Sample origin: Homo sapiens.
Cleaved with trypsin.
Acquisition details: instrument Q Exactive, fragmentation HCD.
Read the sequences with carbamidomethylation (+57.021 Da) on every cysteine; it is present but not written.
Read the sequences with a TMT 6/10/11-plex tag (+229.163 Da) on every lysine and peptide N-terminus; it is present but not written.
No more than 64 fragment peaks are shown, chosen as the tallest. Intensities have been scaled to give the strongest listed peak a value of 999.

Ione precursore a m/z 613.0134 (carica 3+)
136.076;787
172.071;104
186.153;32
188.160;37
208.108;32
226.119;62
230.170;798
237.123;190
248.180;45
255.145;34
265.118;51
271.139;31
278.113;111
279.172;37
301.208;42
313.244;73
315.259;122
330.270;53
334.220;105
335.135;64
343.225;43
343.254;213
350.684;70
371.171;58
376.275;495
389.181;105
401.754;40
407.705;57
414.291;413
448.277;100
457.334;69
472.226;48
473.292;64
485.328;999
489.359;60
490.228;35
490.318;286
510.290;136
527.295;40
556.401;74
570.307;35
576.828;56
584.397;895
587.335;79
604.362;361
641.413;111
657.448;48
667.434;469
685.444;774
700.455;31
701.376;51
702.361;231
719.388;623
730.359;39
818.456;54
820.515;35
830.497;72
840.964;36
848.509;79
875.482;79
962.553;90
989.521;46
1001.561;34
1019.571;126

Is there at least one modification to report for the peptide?
No, there is none to report.

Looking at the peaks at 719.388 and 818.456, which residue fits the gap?
The observed gap, 99.068, agrees with the residue mass of valine (V), 99.068.

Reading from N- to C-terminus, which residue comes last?
Lysine, i.e. K.

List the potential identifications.
- LAAVTYNGVDNNK: 99%

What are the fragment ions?
376.28: y1 +K
490.32: y2 +N
604.36: y3 +N
719.39: y4 +D
818.46: y5 +V
875.48: y6 +G
989.52: y7 +N
343.25: b1 +L
414.29: b2 +A
485.33: b3 +A
584.40: b4 +V
685.44: b5 +T
848.51: b6 +Y
962.55: b7 +N
1019.57: b8 +G
473.29: y2-NH3
587.34: y3-NH3
701.38: y4-H2O
702.36: y4-NH3
667.43: b5-H2O
830.50: b6-H2O
1001.56: b8-H2O
315.26: a1
457.33: a3
556.40: a4
657.45: a5
820.52: a6
172.07: internal-NG
237.12: internal-TY-CO
265.12: internal-TY
271.14: internal-NGV
278.11: internal-YN
335.14: internal-YNG
136.08: imm(Y)
230.17: whole tag

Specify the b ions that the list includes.
b1, b2, b3, b4, b5, b6, b7 and b8.